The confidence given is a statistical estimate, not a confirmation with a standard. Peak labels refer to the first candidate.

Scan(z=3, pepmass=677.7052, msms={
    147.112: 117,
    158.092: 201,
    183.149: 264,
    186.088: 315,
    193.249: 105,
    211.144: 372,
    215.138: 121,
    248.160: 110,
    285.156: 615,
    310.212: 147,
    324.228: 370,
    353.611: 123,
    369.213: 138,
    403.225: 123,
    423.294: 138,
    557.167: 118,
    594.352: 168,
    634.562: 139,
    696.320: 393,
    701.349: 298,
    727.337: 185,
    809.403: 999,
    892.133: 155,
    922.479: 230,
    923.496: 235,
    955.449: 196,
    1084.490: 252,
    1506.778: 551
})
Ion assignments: y1 (147.112), a2 (158.092), b2 (186.088), int. LT (215.138), y2 (248.160), b3 (285.156), int. PGTL (369.213), b6-H2O (594.352), y6 (696.320), y7 (809.403), y8 (922.479)
Putative peptide: NAVLTIEPGTLIIGDFETK (0.90)
Modifications: none; Elemental formula: C92H151N21O30; Calculated monoisotopic mass: 2030.0936 Da; Error: +0.1 ppm; Bond coverage: 7 of 18; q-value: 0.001; Observed mass: 2030.094 Da; Peptide ends: one end was not made by the enzyme; Residues whose order the peaks leave open: N1-A2, L4-L11, G14-E17

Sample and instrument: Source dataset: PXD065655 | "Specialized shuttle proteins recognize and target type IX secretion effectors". This one is from Flavobacterium johnsoniae. Digestion was done with trypsin. The mass spectrometer was Q Exactive Plus. Note that fragments of known charge are reported as if singly charged.